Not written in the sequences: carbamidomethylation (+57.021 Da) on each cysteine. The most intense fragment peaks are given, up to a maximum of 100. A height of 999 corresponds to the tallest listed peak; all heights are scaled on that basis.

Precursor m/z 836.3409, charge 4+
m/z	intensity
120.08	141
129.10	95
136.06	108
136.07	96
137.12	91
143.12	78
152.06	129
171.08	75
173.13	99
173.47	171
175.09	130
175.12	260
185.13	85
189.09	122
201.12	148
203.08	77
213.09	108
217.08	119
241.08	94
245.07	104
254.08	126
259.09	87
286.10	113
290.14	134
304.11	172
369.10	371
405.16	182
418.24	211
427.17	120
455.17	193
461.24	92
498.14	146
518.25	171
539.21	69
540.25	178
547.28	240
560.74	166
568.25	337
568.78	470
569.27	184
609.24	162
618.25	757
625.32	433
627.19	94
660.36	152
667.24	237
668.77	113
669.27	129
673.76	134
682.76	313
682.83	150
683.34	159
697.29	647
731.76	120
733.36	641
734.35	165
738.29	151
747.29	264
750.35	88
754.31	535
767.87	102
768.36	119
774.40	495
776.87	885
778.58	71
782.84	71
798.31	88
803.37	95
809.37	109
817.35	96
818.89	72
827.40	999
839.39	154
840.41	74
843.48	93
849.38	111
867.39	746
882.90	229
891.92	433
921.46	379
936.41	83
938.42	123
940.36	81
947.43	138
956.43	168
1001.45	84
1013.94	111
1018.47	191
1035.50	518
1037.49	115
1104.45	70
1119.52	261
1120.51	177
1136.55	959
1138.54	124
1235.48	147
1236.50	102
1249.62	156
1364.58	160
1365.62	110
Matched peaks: 175.12 [y1], 290.14 [y2], 418.24 [y3], 547.28 [y4], 660.36 [y5], 774.40 [y6], 921.46 [y7], 461.24 [y7 2+], 1035.50 [y8], 518.25 [y8 2+], 1136.55 [y9], 568.78 [y9 2+], 1249.62 [y10], 625.32 [y10 2+], 682.83 [y11 2+], 733.36 [y12 2+], 776.87 [y13 2+], 827.40 [y14 2+], 891.92 [y15 2+], 956.43 [y16 2+], 1013.94 [y17 2+], 203.08 [b2], 455.17 [b4], 568.25 [b5], 697.29 [b6], 754.31 [b7], 867.39 [b8], 1018.47 [y8-NH3], 1119.52 [y9-NH3], 767.87 [y13-H2O 2+], 768.36 [y13-NH3 2+], 818.89 [y14-NH3 2+], 882.90 [y15-H2O 2+], 947.43 [y16-H2O 2+], 849.38 [b8-H2O], 936.41 [b9-H3PO4], 667.24 [b12-H3PO4 2+], 731.76 [b13-H3PO4 2+], 175.09 [a2], 427.17 [a4], 540.25 [a5], 839.39 [a8], 171.08 [internal TS-H2O], 189.09 [internal TS], 217.08 [internal TD], 241.08 [internal EE-H2O], 245.07 [internal DE], 259.09 [internal EE], 286.10 [internal STD-H2O], 304.11 [internal STD], 405.16 [internal TSTD], 120.08 [immonium F], 683.34 [y11 2+ 13C], 840.41 [a8 13C], 1120.51 [y9-NH3 13C]
Proposed peptides:
* MADHLEGLS(ph)S(ph)DDEETSTDITNFNLEKDR (secure)
PTMs: phosphorylation on S9 and phosphorylation on S10
Calculated monoisotopic mass: 3341.3320 Da
Error: +0.7 ppm
Cleavages seen: 23 of 27
Source protein: PAX3- and PAX7-binding protein 1 (PAXBP1, Q9Y5B6)
Species: Homo sapiens

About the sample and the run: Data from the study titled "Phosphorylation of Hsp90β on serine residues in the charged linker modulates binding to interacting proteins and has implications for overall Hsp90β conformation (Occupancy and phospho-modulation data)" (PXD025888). The sample material stems from Homo sapiens. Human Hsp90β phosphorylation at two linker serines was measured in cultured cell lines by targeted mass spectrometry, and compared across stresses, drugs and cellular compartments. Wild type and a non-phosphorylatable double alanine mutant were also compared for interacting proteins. Data acquired on Orbitrap Fusion.